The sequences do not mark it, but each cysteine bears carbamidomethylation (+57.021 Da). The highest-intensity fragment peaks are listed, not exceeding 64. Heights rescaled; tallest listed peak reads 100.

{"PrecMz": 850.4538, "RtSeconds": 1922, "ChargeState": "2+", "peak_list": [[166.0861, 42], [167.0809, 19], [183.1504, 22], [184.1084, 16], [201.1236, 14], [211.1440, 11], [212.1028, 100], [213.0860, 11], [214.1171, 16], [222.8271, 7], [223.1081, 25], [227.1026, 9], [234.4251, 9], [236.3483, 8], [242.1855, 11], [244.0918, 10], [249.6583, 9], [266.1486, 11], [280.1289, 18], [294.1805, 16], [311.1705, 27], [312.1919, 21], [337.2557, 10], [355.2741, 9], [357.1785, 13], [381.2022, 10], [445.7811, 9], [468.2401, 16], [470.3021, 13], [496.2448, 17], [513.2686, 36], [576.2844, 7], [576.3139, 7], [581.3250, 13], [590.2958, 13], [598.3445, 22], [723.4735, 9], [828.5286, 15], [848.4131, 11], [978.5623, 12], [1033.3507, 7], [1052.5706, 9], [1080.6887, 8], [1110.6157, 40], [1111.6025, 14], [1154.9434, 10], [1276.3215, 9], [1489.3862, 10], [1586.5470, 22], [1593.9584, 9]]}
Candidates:
  IKLDQPLTSNPNVGGF (fair)
  IKIDQPLTSNPNVGGF (speculative)
The sequence fits with Ile and with Leu.
Observed mass: 1698.893 Da
Fragment assignments, assuming the first:
  166.0861 y1+
  214.1171 int(VGG)
  223.1081 y2+
  242.1855 b2+
  280.1289 y3+
  294.1805 int(PLT-H2O)
  311.1705 int(PNV)
  312.1919 int(PLT)
  337.2557 b3-H2O+
  355.2741 b3+
  357.1785 int(LDQ)
  470.3021 b4+
  513.2686 int(PLTSN)
  581.3250 b5-NH3+
  590.2958 y6+
  598.3445 b5+
  978.5623 b9-H2O+
  1110.6157 b10+

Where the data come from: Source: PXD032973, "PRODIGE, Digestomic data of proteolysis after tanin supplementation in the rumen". Species: Medicago x varia. Keep in mind that nobody digested this sample with a protease before measuring it.